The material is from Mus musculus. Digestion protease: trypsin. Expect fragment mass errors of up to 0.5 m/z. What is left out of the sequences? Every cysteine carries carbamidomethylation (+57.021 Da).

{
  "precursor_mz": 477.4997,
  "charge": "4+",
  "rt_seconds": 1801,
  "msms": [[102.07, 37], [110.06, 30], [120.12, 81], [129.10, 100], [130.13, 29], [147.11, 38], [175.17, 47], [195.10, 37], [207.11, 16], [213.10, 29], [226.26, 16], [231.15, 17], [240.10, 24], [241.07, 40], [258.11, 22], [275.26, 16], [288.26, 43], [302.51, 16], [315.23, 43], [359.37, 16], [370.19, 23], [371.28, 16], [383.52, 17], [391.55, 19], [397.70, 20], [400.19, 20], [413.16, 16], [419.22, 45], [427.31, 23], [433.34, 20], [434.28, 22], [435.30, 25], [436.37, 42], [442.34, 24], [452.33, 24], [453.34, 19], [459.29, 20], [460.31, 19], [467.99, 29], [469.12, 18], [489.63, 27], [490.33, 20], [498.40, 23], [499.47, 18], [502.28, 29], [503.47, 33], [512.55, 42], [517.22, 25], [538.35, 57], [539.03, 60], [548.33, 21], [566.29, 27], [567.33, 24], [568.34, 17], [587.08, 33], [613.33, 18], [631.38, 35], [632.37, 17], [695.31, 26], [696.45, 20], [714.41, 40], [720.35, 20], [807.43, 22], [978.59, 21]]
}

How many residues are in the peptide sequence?
18 residues long.

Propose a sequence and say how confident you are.
KRGPPEETGAAVFDHPAK
Certainty: high, 99%

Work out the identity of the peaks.
imm(H) 110.06
imm(F) 120.12
y1-H2O 129.10
y1 147.11
y3 315.23
b7²⁺ 397.70
y4-H2O 434.28
y4-NH3 435.30
y4 452.33
b9-H2O²⁺ 467.99
b10-H2O²⁺ 503.47
b10²⁺ 512.55
b11-H2O²⁺ 539.03
y6 714.41

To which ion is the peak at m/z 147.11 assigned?
That peak, m/z 147.11, is y1: the last residue (K), charge 1+.

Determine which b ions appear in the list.
b7 and b10.

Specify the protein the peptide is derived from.
Cyclin-T1 (Ccnt1, Q9QWV9), residues 572 to 589.